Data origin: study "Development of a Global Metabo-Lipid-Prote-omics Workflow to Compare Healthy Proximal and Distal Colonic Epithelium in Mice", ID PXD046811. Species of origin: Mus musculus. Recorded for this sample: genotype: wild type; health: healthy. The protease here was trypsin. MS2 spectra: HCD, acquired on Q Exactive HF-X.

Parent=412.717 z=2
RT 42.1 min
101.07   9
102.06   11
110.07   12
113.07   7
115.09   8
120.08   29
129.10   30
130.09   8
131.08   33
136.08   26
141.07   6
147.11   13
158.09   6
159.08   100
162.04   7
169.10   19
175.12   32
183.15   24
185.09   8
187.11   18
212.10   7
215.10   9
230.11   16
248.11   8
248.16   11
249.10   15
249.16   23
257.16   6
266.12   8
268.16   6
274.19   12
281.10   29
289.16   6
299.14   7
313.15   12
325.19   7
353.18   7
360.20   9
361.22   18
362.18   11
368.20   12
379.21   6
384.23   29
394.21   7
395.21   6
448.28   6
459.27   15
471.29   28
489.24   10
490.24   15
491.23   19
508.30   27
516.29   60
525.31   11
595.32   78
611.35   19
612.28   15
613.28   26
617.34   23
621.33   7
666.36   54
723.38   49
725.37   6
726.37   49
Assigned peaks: 175.12 = y1 +R | 274.19 = y2 +V | 361.22 = y3 +S | 595.32 = y5 +SF | 666.36 = y6 +A | 723.38 = y7 +G | 159.08 = b2 +TG | 230.11 = b3 +A | 158.09 = y1-NH3 | 257.16 = y2-NH3 | 289.16 = y5-H2O^2 | 353.18 = y7-H2O^2 | 141.07 = b2-H2O | 212.10 = b3-H2O | 299.14 = b4-H2O | 131.08 = a2 | 169.10 = internal-SV-H2O | 187.11 = internal-SV | 120.08 = Imm-F
Putative peptide: TGASFSVR (99%)
Elemental formula: C35H57N11O12 | Monoisotopic mass: 823.4188 Da | Matched intensity: 42% | Cleavages seen: 6 of 7 | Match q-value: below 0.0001 | Taxon: Mus musculus